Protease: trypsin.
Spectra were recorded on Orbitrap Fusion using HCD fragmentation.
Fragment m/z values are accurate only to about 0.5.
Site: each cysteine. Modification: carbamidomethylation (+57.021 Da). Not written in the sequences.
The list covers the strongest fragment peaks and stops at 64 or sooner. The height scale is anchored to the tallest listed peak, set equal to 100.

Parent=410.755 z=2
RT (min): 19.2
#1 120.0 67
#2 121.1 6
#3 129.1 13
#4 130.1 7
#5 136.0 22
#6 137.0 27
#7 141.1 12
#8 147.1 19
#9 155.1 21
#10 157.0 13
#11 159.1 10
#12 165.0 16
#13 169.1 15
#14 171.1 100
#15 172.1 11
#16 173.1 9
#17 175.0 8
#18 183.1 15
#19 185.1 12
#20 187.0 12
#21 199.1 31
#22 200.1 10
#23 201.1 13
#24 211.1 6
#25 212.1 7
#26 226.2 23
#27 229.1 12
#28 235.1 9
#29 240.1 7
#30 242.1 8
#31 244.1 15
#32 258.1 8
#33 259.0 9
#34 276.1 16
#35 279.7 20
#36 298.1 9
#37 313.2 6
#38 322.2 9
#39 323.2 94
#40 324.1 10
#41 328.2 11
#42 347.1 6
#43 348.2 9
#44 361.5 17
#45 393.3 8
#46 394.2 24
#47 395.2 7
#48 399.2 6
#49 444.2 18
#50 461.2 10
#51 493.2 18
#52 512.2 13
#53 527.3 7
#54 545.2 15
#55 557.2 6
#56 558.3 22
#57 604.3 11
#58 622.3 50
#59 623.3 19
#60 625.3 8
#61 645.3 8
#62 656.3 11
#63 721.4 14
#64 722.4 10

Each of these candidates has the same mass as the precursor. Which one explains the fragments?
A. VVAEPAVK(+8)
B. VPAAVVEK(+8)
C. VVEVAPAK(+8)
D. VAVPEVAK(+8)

C, sequence VVEVAPAK(+8).

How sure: confident
Peak identities: 171.1 = a2 | 323.2 = y3 | 622.3 = y6 | 199.1 = b2 | 137.0 = y1-H2O | 394.2 = y4 | 226.2 = y2 | 155.1 = y1 | 623.3 = y6 isotope | 493.2 = y5 | 721.4 = y7 | 328.2 = b3 | 604.3 = y6-H2O | 395.2 = y4 isotope | 399.2 = a4